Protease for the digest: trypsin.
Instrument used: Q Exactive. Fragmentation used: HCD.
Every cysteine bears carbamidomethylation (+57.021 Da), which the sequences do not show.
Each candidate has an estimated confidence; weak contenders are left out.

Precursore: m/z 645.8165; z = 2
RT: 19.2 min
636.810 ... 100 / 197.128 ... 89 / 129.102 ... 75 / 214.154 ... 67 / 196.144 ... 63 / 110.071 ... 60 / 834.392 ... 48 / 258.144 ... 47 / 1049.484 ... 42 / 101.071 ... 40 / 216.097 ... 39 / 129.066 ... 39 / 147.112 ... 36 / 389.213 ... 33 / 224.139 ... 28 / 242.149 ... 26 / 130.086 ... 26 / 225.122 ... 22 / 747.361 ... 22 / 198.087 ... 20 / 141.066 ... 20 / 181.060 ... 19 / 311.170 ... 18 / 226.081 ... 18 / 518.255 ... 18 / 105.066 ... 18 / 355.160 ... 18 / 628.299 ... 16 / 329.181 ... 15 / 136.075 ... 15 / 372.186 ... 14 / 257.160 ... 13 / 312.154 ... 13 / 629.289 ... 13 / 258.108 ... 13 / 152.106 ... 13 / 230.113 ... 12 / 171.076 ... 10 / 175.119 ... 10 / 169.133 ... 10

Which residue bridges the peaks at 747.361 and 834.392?
They sit 87.031 apart, and that matches serine (S) (residue mass 87.032).

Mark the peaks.
a1: 101.071
y1-H2O: 129.102
y1-NH3: 130.086
y1: 147.112
SQ-H2O internal: 198.087
a2: 214.154
SQ internal: 216.097
b2-H2O: 224.139
b2-NH3: 225.122
TQ internal: 230.113
b2: 242.149
y2-H2O: 257.160
QE internal: 258.108
y2-NH3: 258.144
b3-H2O: 311.170
b3-NH3: 312.154
b3: 329.181
y3-NH3: 372.186
y3: 389.213
y4: 518.255
y5-NH3: 629.289
precursor-H2O^2+: 636.810
y6: 747.361
y7: 834.392
y9: 1049.484

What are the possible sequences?
QLSQSTQENQK
Match confidence: 99%

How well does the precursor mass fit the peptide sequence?
The theoretical m/z is 645.8179, which gives an error of -2.1 ppm.

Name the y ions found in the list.
y1, y3, y4, y6, y7 and y9.

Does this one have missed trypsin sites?
No site was missed.

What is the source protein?
AP-2 complex subunit alpha (bma-apa-2, A0A0H5S0G8), residues 837 to 847.